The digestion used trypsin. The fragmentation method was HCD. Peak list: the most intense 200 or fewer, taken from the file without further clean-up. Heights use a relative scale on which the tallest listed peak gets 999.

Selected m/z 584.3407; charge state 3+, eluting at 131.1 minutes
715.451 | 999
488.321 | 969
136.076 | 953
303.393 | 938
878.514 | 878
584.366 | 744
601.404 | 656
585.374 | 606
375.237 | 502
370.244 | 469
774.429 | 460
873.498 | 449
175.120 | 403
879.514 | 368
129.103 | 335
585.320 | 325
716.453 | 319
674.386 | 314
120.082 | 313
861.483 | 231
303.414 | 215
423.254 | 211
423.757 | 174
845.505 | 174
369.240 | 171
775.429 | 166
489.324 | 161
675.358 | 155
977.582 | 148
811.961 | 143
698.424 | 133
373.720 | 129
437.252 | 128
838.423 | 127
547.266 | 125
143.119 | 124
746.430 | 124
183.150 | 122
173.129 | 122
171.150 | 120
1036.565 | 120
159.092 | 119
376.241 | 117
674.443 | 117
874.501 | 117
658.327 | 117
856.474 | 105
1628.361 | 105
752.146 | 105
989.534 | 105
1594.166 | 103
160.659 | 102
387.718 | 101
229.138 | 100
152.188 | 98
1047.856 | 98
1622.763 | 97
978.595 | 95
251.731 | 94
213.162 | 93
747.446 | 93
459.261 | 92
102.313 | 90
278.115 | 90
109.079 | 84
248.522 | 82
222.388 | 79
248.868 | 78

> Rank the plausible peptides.
KNRFEVVYNLLSLR
Estimated confidence: secure
Not ruled out: n/a

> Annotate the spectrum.
175.120: y1+; 375.237: y3+; 488.321: y4+; 601.404: y5+; 715.451: y6+; 878.514: y7+; 977.582: y8+; 811.961: y13++; 675.358: b5+; 774.429: b6+; 387.718: b6++; 873.498: b7+; 437.252: b7++; 1036.565: b8+; 698.424: y6-NH3+; 861.483: y7-NH3+; 746.430: y12-NH3++; 856.474: b7-NH3+; 845.505: a7+; 278.115: internal-YN; 547.266: internal-NRFE; 120.082: F immonium; 136.076: Y immonium; 376.241: y3+ isotope; 489.324: y4+ isotope; 716.453: y6+ isotope; 775.429: b6+ isotope; 874.501: b7+ isotope; 879.514: y7+ isotope

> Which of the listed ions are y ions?
y1, y3, y4, y5, y6, y7, y8 and y13.

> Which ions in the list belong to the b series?
b5, b6, b7 and b8.

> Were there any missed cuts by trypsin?
After K1 and R3; 2 in total.